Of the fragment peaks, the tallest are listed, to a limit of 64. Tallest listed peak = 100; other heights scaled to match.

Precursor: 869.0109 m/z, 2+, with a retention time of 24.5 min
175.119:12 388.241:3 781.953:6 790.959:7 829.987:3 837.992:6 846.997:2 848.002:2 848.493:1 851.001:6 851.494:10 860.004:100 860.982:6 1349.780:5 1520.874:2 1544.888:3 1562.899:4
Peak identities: [(175.119, "y1 +R"), (388.241, "y3 +GR"), (1349.780, "b13"), (1562.899, "b15 +GR"), (781.953, "b15++"), (1544.888, "b15-H2O"), (860.004, "precursor-H2O++")]
Top candidate: TALPTIGIRPTIDGRR (prob. 0.60)

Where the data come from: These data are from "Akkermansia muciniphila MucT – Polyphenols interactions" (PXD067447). The biological material was derived from Akkermansia muciniphila ATCC BAA-835. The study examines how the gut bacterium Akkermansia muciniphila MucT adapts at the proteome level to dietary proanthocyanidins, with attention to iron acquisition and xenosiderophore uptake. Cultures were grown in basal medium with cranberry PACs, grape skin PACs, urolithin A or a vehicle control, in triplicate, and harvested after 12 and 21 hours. The sample: strain: MucT (ATCC BAA-835); material: cells; medium: basal medium; treatment: vehicle control; time: 21 h. The proteins underwent trypsin digestion. The measurements used Orbitrap Exploris 480 as the mass spectrometer and HCD for fragmentation.